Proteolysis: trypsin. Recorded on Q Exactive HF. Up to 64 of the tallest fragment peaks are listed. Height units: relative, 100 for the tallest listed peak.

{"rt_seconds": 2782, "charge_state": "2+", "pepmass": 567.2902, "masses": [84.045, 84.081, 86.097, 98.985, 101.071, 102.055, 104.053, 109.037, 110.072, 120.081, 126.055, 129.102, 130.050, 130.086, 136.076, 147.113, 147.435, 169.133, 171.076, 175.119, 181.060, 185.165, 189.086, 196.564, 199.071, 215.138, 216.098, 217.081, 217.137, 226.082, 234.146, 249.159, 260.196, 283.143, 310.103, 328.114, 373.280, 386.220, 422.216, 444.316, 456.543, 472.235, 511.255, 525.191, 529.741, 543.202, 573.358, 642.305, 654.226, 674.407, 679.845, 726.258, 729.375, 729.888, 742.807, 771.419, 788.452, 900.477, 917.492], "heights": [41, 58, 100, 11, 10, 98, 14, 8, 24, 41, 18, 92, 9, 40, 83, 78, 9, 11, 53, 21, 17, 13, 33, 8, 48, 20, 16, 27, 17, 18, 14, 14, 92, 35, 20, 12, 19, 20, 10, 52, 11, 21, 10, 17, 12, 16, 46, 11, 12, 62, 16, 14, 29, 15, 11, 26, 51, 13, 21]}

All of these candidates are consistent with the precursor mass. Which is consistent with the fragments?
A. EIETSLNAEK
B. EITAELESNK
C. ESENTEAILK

C = ESENTEAILK. Match counts for b and y ions: 1 for A, 1 for B and 9 for C.

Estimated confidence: 0.99
Labelled peaks: {"147.11": "y1", "260.20": "y2", "373.28": "y3", "444.32": "y4", "573.36": "y5", "674.41": "y6", "788.45": "y7", "917.49": "y8", "217.08": "b2", "129.10": "y1-H2O", "130.09": "y1-NH3", "771.42": "y7-NH3", "386.22": "y7-NH3^2+", "199.07": "b2-H2O", "328.11": "b3-H2O", "543.20": "b5-H2O", "102.06": "a1", "189.09": "a2", "216.10": "int NT", "84.05": "imm. E-H2O", "84.08": "imm. K-NH3", "86.10": "imm. L/I"}